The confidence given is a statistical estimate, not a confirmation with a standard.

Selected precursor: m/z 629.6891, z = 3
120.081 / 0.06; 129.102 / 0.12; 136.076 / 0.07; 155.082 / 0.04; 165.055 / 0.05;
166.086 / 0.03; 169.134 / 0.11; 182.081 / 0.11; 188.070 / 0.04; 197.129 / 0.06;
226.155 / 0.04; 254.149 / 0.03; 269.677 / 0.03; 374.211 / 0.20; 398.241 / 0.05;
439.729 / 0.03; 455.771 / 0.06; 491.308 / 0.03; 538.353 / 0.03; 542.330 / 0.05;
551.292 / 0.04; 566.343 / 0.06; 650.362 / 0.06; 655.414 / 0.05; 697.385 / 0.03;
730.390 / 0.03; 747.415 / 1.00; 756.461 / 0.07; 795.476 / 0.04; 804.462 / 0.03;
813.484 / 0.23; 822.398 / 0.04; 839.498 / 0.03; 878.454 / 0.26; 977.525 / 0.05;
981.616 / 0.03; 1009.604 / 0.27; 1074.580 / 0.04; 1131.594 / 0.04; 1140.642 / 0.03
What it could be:
#1 KLATQLTGPVMPVRNVY (confidence 99%)
Modifications: none
Elemental formula: C85H143N23O23S
Theoretical neutral mass: 1886.0448 Da
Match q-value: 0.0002
Order taken from the database: K1-Q5, R14-V16
Fragment matches: 136.076 imm(Y), 155.082 internal-GP, 169.134 internal-PV-28, 182.081 y1, 197.129 internal-PV, 254.149 internal-GPV, 374.211 y6(2+), 398.241 b8-18(2+), 439.729 y7(2+), 455.771 b9(2+), 542.330 b5, 551.292 y4, 566.343 internal-PVRNV, 650.362 y5, 655.414 b6, 730.390 y6-17, 747.415 y6, 756.461 b7, 795.476 b8-18, 813.484 b8, 878.454 y7, 977.525 y8, 1009.604 b10, 1074.580 y9, 1131.594 y10, 1140.642 b11

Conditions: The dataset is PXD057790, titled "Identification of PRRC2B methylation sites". Species: Homo sapiens. Experimental condition: strain: HEK 293T; extract: chymotrypsin digest. Protein cleavage by chymotrypsin. Instrument: Q Exactive (fragmentation by HCD).